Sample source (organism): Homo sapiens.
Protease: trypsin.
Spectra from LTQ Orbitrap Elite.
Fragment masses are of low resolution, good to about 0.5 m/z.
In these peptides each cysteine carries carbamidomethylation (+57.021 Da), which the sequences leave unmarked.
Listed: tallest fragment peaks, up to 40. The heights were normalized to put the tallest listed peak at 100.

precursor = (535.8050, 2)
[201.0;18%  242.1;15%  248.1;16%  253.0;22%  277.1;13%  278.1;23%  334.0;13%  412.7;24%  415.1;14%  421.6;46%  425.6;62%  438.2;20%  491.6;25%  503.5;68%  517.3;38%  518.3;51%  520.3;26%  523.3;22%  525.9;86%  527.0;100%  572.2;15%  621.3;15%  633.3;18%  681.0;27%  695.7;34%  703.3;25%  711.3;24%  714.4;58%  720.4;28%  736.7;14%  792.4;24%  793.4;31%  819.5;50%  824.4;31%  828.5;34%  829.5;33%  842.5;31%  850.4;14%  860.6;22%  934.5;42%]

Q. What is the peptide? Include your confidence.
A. DLQYITVSK[+4.0251] (probable, 95%)

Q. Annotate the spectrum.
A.
438.2  y4
714.4  y6
842.5  y7
520.3  b4
633.3  b5
201.0  a2
527.0  parent-H2O^2

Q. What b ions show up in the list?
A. b4 and b5.

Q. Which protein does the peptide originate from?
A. Afadin (AFDN, P55196), residues 1494 to 1502.

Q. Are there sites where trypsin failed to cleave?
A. No missed sites.

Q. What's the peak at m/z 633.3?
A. At m/z 633.3: b5, corresponding to the first 5 residues (DLQYI), charge 1+.